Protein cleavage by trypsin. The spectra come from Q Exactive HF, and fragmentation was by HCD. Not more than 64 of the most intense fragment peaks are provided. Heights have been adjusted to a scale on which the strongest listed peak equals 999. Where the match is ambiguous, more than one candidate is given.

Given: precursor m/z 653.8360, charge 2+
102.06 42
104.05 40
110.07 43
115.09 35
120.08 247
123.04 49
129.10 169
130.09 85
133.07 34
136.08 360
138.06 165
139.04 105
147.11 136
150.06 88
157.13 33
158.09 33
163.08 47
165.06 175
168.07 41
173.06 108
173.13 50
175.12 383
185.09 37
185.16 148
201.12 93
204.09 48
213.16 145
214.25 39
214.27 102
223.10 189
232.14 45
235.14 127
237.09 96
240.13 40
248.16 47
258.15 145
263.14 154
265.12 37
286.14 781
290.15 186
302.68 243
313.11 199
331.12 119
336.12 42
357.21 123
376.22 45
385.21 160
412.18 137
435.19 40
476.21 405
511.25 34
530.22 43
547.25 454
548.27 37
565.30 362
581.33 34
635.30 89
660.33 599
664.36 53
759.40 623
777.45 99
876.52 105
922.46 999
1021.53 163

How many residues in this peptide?
Peptide length = 12 residues.

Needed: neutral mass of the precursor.
Multiplying (m/z − 1.00728) by 2 gives a neutral mass of 1305.657 Da.

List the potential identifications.
GDIVYVLAGEDR
Confidence: firm
Other possibilities: none in contention

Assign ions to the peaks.
y1 175.12
y2 290.15
y4 476.21
y5 547.25
y6 660.33
y7 759.40
y8 922.46
y9 1021.53
b2 173.06
b3 286.14
b4 385.21
b5 548.27
y1-NH3 158.09
y5-NH3 530.22
a3 258.15
a4 357.21
internal-IV-CO 185.16
internal-IV 213.16
internal-VY-CO 235.14
internal-VY 263.14
internal-IVY 376.22
immonium E 102.06
immonium Y 136.08

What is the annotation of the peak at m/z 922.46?
The peak at m/z 922.46 is the ion y8, which here means the last 8 residues (YVLAGEDR), charge 1+.

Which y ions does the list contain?
y1, y2, y4, y5, y6, y7, y8 and y9.